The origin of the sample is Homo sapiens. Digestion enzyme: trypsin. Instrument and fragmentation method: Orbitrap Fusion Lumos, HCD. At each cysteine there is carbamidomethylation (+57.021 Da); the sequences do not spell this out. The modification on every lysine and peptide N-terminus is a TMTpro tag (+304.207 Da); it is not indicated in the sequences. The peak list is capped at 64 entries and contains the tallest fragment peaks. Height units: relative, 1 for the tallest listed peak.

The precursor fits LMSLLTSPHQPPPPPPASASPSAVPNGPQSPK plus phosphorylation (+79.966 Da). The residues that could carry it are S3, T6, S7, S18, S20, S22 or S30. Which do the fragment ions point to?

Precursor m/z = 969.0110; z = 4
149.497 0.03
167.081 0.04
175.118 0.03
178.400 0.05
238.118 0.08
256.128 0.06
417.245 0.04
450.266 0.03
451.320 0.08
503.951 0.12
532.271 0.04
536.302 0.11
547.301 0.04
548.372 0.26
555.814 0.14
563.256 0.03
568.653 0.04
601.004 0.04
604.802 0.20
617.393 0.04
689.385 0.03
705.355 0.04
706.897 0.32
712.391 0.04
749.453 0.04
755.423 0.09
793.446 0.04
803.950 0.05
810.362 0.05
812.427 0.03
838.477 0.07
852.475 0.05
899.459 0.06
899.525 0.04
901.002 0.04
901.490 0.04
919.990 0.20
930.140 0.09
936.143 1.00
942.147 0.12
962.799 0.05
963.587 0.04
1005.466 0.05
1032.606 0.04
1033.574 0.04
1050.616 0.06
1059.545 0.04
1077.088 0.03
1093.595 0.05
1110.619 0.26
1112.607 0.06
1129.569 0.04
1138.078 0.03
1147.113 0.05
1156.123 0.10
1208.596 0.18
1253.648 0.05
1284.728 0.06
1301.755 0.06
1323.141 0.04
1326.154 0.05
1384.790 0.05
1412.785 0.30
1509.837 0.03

The location is S30: LMSLLTSPHQPPPPPPASASPSAVPNGPQS[Phospho]PK. Evidence: y8(2+) at 604.802 and y8 at 1208.596. Fits S30. Does not fit S22. A fit to y8(2+) at 604.802, b20(2+) at 1156.123 and y8 at 1208.596 is obtained with S30 and not with S20. y8(2+) at 604.802, b20(2+) at 1156.123 and y8 at 1208.596 can be explained by S30 but not by S18.

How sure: 0.99
Fragment ions: [(238.12, "internal PAS-H2O"), (256.13, "internal PAS"), (450.27, "y6-H3PO4(2+)"), (451.32, "y1"), (548.37, "y2"), (555.81, "y8-H3PO4(2+)"), (604.80, "y8(2+)"), (617.39, "y3-H3PO4"), (706.90, "b10(2+)"), (749.45, "b4"), (755.42, "b11(2+)"), (803.95, "b12(2+)"), (852.48, "b13(2+)"), (899.53, "y6-H3PO4"), (901.00, "b14(2+)"), (963.59, "b6"), (1032.61, "b7-H2O"), (1033.57, "b17(2+)"), (1050.62, "b7"), (1077.09, "b18(2+)"), (1110.62, "y8-H3PO4"), (1112.61, "b19(2+)"), (1147.11, "b20-H2O(2+)"), (1156.12, "b20(2+)"), (1208.60, "y8"), (1284.73, "b9"), (1384.79, "a10"), (1412.79, "b10"), (1509.84, "b11")]